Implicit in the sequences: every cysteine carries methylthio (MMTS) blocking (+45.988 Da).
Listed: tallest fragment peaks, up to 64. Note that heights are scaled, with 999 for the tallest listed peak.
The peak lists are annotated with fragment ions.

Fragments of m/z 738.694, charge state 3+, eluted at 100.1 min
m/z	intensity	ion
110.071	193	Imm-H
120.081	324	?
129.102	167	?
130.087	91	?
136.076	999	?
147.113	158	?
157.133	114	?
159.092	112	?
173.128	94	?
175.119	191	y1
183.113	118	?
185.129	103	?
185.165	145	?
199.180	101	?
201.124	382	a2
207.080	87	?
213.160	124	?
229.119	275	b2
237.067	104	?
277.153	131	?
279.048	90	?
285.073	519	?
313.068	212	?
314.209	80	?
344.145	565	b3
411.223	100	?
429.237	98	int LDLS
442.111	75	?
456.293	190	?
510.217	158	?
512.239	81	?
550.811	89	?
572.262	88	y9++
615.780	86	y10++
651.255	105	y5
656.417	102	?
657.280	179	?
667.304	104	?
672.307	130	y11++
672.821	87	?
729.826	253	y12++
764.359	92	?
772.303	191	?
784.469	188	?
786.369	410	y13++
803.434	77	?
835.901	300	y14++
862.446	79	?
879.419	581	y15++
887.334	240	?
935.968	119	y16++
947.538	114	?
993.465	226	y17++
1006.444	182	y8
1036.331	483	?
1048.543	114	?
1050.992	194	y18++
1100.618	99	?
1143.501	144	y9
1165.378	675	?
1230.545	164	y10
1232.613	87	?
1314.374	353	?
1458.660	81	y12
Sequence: LDDLSVLDLSHNQLTECPR
Conf.: very high
Could also be: none found
Elemental formula: C92H152N26O33S2
Calculated mass: 2213.0457 Da
Explained intensity: 38%
Bonds covered: 13 of 18
Protein match: Protein flightless-1 homolog (Flii, Q5RKI5)
Residues the ladder does not order: N12-L14, T15-P18
Looks chimeric with: YCECDDFSCVR (2+), giving b2 313.068, b3 442.111, y4 510.217, y5 657.280, y7 887.334, y8 1036.331, y9 1165.378, y10 1314.374

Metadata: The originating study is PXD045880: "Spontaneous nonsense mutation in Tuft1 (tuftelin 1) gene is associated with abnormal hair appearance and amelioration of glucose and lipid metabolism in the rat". Source species: Rattus norvegicus. Conditions of this sample: strain: BXH6 recombinant inbred; material: liver; genotype: wild type. The proteins had been digested by trypsin. Acquisition: HCD on Orbitrap Exploris 480.